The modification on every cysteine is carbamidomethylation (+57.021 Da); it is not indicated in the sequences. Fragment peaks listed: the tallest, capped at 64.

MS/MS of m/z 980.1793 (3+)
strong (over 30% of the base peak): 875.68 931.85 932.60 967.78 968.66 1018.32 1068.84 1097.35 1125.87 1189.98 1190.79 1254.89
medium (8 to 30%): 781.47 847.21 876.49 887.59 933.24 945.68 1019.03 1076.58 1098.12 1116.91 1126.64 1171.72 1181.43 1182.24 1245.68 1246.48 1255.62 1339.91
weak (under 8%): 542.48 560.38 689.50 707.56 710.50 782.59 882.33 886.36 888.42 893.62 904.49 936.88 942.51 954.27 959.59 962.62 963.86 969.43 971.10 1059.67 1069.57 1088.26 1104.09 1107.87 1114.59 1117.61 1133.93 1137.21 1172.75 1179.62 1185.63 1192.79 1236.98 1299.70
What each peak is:
875.68 y18++
1125.87 y24++
1254.89 y26++
1189.98 y25++
967.78 y20++
1018.32 y21++
1097.35 y23++
931.85 y19++
1068.84 y22++
847.21 y17++
1339.91 y28++
1246.48 b13 or y26-NH3++
1245.68 y26-H2O++
1171.72 b12-H2O
781.47 y8
1076.58 b11
1185.63 y12
689.50 b6
710.50 y7
904.49 b9
560.38 b5
886.36 b9-H2O
1172.75 b12-H2O isotope
1114.59 y11
Top hit: LFGLEEGGTTALGPALLIATTMAGQHPGSK
Conf.: 0.99
Elemental formula: C130H212N34O41S
Theoretical neutral mass: 2937.5270 Da
Intensity explained: 58%
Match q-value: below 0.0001
Measured neutral mass: 2937.516 Da

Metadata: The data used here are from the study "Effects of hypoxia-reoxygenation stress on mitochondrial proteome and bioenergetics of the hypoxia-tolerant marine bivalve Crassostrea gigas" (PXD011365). Sample organism: Magallana gigas. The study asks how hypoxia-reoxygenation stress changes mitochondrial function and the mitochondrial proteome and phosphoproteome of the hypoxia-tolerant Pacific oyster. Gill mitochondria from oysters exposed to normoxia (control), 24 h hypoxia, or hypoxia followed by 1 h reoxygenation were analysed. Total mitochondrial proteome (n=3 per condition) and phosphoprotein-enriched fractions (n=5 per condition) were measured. Recorded for this sample: material: gill mitochondria; extract: phosphoprotein-enriched mitochondrial proteins. Proteins were proteolysed with trypsin. The fragment scans are low resolution (about ±0.5 m/z).